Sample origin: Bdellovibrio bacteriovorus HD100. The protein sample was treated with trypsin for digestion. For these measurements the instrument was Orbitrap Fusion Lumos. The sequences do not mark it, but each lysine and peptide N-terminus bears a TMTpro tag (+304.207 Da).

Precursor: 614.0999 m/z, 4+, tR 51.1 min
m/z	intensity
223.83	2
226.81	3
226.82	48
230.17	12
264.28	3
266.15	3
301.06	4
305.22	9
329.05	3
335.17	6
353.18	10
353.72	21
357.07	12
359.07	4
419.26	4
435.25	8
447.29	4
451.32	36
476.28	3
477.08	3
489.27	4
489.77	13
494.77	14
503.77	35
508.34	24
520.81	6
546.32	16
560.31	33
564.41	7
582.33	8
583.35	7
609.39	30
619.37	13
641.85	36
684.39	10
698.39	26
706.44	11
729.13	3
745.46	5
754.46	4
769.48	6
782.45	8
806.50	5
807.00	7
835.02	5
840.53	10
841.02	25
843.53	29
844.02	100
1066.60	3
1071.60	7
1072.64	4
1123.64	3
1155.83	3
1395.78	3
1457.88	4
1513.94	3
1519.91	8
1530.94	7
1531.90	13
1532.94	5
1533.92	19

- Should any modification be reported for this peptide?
  No, none.

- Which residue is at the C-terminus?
  Residue: lysine (K).

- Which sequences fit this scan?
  {"AAPTHSHIYIPPASPTGK": "99%"}

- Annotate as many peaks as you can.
  266.15	internal PPA
305.22	cleaved tag
353.18	internal PPAS
353.72	y4²⁺
435.25	b6²⁺
447.29	b2
451.32	y1
494.77	b7-H2O²⁺
503.77	b7²⁺
508.34	y2
520.81	y8-H2O²⁺
560.31	b8²⁺
609.39	y3
641.85	b9²⁺
698.39	b10²⁺
706.44	y4
754.46	a5
782.45	b5
1395.78	b10

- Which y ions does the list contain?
  y1, y2, y3 and y4.

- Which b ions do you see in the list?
  b2, b5, b6, b7, b8, b9 and b10.

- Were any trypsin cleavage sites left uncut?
  It has none.

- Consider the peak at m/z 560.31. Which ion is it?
  At m/z 560.31 the ion is b8²⁺, which denotes the first 8 residues (AAPTHSHI), charge 2+.